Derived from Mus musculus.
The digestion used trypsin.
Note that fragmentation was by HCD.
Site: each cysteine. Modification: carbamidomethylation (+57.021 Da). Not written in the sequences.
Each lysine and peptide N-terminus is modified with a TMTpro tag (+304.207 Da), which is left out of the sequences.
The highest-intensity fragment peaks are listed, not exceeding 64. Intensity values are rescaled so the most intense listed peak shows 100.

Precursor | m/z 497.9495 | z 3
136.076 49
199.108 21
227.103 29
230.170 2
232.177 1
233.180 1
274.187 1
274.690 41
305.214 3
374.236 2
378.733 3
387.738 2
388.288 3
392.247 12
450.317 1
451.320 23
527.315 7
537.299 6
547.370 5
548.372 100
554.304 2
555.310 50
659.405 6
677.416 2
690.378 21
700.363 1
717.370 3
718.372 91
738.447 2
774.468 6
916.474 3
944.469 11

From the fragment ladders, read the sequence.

The 3+ precursor at m/z 497.9495 corresponds to a neutral mass of 1490.827 Da.

From the C-terminus, the y series, with water plus one proton (19.018) as its origin:
y1 451.320: +432.302 = K(+304.21)
y2 548.372: +97.052 = P
y3 677.416: +129.044 = E
y4 774.468: +97.052 = P
Final y -> MH+: 717.37 = an unassigned stretch

Reading from the N-terminal end, the b series starts at a proton (1.007):
b1 392.247: +391.240 = S with the terminal +304.21
b2 555.310: +163.063 = Y
b3 718.372: +163.062 = Y
b5 944.469: +226.097 = a gap that could be E + P
From the final b ion to the full peptide (MH+, water subtracted): 529.35 = a gap that could be K(+304.21) + P

The matched peptide is SYYPEPK, calculated mass 1490.827 Da.

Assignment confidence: 99%
Fragment matches: imm(Y) 136.076, internal PE-28 199.108, internal PE 227.103, y2^2+ 274.690, intact tag 305.214, y4-18^2+ 378.733, y4^2+ 387.738, b1 392.247, y1 451.320, a2 527.315, b2-18 537.299, y2 548.372, b2 555.310, y3-18 659.405, y3 677.416, a3 690.378, b3-18 700.363, b3 718.372, y4 774.468, a5 916.474, b5 944.469